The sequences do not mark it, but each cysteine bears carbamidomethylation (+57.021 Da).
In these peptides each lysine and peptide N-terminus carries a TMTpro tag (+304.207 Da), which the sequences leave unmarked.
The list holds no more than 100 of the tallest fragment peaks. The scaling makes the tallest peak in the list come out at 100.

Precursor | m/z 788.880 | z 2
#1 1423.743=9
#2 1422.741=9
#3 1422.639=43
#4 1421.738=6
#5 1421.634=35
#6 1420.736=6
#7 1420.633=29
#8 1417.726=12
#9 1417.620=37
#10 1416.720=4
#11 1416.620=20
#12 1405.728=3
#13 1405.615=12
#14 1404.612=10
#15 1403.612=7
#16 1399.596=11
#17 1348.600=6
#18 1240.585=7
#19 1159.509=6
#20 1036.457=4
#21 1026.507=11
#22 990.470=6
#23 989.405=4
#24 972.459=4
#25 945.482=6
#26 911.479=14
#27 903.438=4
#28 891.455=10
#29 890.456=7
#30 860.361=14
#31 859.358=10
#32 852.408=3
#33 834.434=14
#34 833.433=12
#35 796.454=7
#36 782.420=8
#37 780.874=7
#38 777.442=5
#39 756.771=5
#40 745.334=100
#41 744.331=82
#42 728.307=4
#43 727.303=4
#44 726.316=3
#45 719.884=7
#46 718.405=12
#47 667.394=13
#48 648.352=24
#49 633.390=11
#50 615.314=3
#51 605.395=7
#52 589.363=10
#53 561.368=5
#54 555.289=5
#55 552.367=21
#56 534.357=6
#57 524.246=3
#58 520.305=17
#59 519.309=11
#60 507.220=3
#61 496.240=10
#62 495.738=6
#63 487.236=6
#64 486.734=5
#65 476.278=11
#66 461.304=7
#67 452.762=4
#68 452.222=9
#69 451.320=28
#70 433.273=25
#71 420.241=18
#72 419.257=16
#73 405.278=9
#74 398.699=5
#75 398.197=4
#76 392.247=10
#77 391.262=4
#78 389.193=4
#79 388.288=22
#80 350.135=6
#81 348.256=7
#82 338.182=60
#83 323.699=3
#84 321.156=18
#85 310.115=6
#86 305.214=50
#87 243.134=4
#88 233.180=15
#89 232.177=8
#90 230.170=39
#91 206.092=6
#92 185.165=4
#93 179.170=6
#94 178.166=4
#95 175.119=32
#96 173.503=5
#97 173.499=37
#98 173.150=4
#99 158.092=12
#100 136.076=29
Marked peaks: 175.119 = y1 +R, 338.182 = y2 +Y, 524.246 = y4 +GE, 744.331 = y6 +GY, 859.358 = y7 +D, 419.257 = b1 +N, 476.278 = b2 +G, 589.363 = b3 +L, 718.405 = b4 +E, 833.433 = b5 +D, 890.456 = b6 +G, 158.092 = y1-NH3, 321.156 = y2-NH3, 507.220 = y4-NH3, 726.316 = y6-H2O, 727.303 = y6-NH3, 391.262 = a1, 561.368 = a3, 350.135 = internal YGE, 136.076 = imm. Y, 305.214 = whole tag
Candidate peptides:
1. NGLEDGYGEYR, almost certain, 99%
Mods: only the fixed ones
Monoisotopic mass: 1575.7490 Da
Intensity explained: 29%
Cleavages seen: 9 of 10
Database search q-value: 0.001
From protein: Alsin (Als2, P0C5Y8)
Residues: 1072-1082
Residues the ladder does not order: G8-E9

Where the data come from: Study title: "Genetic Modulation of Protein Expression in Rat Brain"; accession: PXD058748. The sample analysed here came from Rattus norvegicus. The sample: material: whole brain. enzyme=trypsin. Tandem mass spectra were obtained on Orbitrap Fusion by means of HCD fragmentation.